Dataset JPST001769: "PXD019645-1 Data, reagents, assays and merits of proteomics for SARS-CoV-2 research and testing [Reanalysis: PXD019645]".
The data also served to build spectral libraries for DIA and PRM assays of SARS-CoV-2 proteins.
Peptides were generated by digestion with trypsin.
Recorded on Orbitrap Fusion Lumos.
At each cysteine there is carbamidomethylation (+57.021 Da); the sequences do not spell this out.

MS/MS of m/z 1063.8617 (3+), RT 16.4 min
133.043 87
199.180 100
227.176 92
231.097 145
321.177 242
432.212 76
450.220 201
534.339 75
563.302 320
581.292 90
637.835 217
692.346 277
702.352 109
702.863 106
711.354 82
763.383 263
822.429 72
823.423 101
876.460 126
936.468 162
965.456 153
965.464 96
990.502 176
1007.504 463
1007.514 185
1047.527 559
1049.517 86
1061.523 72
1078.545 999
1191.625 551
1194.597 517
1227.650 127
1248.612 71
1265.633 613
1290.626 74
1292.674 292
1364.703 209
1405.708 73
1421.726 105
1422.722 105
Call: LLGIHCQNAALTEMCLVAFGNLAELESSK (confidence 99%)
PTMs: only the fixed ones
Formula: C137H225N37O44S3
Calculated mass: 3188.5668 Da
Intensity explained: 83%
Backbone bonds with an ion: 21 of 28
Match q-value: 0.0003
Precursor neutral mass: 3188.563 Da
Fragment annotation:
133.043 87 Imm-C(cam)
199.180 100 a(2)
227.176 92 b(2)
231.097 145 TE internal
321.177 242 y(3)
432.212 76 y(4)-H2O
450.220 201 y(4)
534.339 75 b(5)
563.302 320 y(5)
581.292 90 ?
637.835 217 b(12)-H2O 2+
692.346 277 y(6)
702.352 109 b(13)-H2O 2+
702.863 106 ?
711.354 82 ?
763.383 263 y(7)
822.429 72 b(7)
823.423 101 ?
876.460 126 y(8)
936.468 162 b(8)
965.456 153 ?
965.464 96 ?
990.502 176 y(9)
1007.504 463 ?
1007.514 185 b(9)
1047.527 559 y(10)
1049.517 86 ?
1061.523 72 b(10)-NH3
1078.545 999 b(10)
1191.625 551 b(11)
1194.597 517 y(11)
1227.650 127 ?
1248.612 71 y(23) 2+
1265.633 613 y(12)
1290.626 74 ?
1292.674 292 b(12)
1364.703 209 y(13)
1405.708 73 ?
1421.726 105 b(13)
1422.722 105 b(13) isotope